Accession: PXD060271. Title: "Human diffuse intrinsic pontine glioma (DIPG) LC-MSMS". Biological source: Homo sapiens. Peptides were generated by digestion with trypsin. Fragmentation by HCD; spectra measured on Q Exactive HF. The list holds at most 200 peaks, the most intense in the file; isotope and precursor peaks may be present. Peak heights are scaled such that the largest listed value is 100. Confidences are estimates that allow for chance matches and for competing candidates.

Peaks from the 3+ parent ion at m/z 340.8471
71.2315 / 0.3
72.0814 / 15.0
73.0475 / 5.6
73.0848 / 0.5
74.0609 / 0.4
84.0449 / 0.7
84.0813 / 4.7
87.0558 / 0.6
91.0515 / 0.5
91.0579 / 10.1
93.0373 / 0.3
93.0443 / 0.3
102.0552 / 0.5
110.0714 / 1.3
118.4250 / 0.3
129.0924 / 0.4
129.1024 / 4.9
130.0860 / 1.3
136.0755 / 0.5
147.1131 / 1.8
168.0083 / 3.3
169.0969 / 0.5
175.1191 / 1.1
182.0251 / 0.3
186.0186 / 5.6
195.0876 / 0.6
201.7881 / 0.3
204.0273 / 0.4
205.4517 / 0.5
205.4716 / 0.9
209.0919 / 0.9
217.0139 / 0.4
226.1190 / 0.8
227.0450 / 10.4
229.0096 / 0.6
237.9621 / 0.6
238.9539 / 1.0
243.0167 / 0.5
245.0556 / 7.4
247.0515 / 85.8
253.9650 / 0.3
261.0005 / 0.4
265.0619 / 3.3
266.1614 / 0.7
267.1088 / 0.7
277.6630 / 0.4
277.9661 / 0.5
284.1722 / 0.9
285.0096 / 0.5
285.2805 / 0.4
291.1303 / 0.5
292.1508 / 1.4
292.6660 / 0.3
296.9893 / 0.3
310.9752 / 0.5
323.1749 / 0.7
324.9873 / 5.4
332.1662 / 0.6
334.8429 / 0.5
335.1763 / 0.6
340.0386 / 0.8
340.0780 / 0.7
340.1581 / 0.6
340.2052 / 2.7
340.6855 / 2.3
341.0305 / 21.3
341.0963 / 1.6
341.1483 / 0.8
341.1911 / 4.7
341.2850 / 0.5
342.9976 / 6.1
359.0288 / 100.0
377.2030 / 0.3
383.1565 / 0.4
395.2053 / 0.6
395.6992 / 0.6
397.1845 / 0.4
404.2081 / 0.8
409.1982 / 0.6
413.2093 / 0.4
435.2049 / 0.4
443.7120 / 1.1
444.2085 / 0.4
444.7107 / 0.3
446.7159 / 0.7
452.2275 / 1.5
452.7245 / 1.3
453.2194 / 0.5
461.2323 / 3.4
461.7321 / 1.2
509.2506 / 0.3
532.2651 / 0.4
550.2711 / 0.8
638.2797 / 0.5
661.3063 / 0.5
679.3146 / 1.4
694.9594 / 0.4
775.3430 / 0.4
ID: VNKEHEHK
ID confidence: 0.90
Competing matches: -
From protein: E3 ubiquitin-protein ligase TRIM9 (TRIM9, Q9C026)
Position in protein: 338-345
Assigned peaks:
- 147.1131: y1 +K
- 74.0609: y1^2+
- 284.1722: y2 +H
- 413.2093: y3 +E
- 550.2711: y4 +H
- 679.3146: y5 +E
- 404.2081: y6^2+ +K
- 461.2323: y7^2+ +N
- 129.1024: y1-H2O
- 130.0860: y1-NH3
- 266.1614: y2-H2O
- 395.2053: y3-H2O
- 532.2651: y4-H2O
- 661.3063: y5-H2O
- 395.6992: y6-NH3^2+
- 452.2275: y7-H2O^2+
- 334.8429: precursor-H2O^3+
- 335.1763: precursor-NH3^3+
- 72.0814: Imm-V
- 84.0449: Imm-E-H2O
- 84.0813: Imm-K-NH3
- 87.0558: Imm-N
- 102.0552: Imm-E
- 110.0714: Imm-H
- 73.0848: Imm-V M+1
- 461.7321: y7^2+ M+1